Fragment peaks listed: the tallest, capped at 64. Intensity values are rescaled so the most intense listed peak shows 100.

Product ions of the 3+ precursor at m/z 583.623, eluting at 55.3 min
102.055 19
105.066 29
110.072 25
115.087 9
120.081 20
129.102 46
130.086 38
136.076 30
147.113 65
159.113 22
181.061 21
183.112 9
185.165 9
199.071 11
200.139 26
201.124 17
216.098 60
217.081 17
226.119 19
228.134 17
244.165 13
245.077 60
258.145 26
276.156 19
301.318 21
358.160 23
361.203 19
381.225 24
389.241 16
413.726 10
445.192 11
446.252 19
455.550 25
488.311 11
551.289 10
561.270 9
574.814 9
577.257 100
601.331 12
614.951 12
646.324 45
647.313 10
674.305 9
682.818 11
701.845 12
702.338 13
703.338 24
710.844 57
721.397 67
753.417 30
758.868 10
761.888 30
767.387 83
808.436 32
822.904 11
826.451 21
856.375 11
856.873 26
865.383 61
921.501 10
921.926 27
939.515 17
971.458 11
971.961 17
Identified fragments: imm E at 102.055, y1-H2O at 129.102, y1-NH3 at 130.086, y1 at 147.113, b2-NH3 at 199.071, b2 at 216.098, int. EESV at 445.192, y9++ at 561.270, y11++ at 646.324, y12-H2O++ at 701.845, y12-NH3++ at 702.338, y12++ at 710.844, y13-NH3++ at 758.868, y13++ at 767.387, y14-NH3++ at 822.904
Candidates, best first:
  SQLEGLEESVRDRCK, very likely, 90%
PTMs: none | Theoretical neutral mass: 1747.8523 Da | Share of listed intensity explained: 31% | Cleavages seen: 5 of 14 | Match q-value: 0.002 | Order taken from the database: S1-Q2, G5-L6, E7-C14

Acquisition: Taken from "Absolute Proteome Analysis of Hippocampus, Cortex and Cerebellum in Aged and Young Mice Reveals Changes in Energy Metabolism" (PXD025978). The sample material stems from Mus musculus. Recorded for this sample: strain: C57BL/10J; extract: SDS lysate, MED FASP LysC and trypsin digest. The proteins underwent trypsin digestion. These are HCD spectra acquired on Q Exactive HF.